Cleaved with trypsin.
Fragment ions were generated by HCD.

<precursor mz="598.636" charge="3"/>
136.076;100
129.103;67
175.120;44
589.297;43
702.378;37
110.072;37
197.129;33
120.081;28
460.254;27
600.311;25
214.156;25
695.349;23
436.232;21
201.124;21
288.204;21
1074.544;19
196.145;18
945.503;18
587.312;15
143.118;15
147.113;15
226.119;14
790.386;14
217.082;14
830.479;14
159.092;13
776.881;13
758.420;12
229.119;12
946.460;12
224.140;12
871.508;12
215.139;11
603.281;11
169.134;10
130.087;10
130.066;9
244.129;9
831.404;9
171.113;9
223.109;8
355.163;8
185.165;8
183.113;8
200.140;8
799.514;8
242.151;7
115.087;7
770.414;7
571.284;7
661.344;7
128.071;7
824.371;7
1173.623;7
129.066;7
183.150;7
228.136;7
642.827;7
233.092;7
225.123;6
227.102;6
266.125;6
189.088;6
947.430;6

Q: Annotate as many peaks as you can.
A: 175.120 -> y1+, 460.254 -> y4+, 589.297 -> y5+, 702.378 -> y6+, 830.479 -> y7+, 945.503 -> y8+, 1074.544 -> y9+, 1173.623 -> y10+, 587.312 -> y10++, 695.349 -> y12++, 776.881 -> y13++, 242.151 -> b2+, 571.284 -> y5-H2O+, 642.827 -> y11-H2O++, 224.140 -> b2-H2O+, 225.123 -> b2-NH3+, 603.281 -> b5-H2O+, 214.156 -> a2+, 143.118 -> GI-CO internal, 171.113 -> GI internal, 189.088 -> SE-CO internal, 201.124 -> EV-CO internal, 217.082 -> SE internal, 229.119 -> EV internal, 244.129 -> DK internal, 136.076 -> imm(Y)

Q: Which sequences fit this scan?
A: QLYSEVEDKIEGIDR (prob. 99%)